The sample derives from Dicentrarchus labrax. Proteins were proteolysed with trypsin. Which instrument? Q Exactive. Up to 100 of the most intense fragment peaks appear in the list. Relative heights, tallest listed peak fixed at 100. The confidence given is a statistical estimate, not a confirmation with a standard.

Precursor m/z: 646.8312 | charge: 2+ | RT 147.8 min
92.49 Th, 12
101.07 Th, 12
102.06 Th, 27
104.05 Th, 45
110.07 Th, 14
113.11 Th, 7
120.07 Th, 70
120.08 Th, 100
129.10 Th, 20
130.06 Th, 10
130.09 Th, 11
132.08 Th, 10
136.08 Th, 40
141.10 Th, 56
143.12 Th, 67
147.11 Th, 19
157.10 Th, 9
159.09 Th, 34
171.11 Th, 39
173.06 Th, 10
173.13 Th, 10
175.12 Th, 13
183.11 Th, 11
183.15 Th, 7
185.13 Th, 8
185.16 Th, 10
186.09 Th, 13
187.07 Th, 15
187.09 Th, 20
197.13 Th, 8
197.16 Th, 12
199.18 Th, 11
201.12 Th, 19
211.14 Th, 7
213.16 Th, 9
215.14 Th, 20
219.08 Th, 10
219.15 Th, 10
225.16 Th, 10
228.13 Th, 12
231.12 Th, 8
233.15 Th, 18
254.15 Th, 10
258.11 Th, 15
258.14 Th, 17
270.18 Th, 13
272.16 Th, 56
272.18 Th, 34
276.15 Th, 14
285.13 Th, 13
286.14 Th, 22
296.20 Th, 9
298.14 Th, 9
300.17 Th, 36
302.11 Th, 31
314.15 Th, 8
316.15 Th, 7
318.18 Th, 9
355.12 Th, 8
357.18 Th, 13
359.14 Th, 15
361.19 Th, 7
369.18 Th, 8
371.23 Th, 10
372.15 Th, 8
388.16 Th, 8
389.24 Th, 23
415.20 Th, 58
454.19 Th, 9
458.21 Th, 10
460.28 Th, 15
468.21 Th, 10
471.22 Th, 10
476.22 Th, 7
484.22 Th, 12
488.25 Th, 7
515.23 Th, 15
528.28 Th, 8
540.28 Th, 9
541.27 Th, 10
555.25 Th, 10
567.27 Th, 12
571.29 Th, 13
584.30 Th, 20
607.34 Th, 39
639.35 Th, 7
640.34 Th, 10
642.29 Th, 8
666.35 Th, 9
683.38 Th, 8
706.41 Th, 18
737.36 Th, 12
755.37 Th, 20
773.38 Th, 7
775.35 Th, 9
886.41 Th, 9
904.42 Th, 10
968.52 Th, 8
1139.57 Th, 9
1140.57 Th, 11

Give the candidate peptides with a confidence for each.
LWDLSASMVGLT
Est. probability: 99%

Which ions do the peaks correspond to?
102.06 -> y1-H2O, 104.05 -> imm(M), 120.07 -> y1, 159.09 -> imm(W), 215.14 -> y2-H2O, 233.15 -> y2, 270.18 -> internal-VGL, 272.16 -> y3-H2O, 272.18 -> a2, 298.14 -> internal-DLS-H2O, 300.17 -> b2, 316.15 -> internal-DLS, 371.23 -> y4-H2O, 389.24 -> y4, 415.20 -> b3, 528.28 -> b4, 755.37 -> b7-H2O, 773.38 -> b7, 886.41 -> b8-H2O, 904.42 -> b8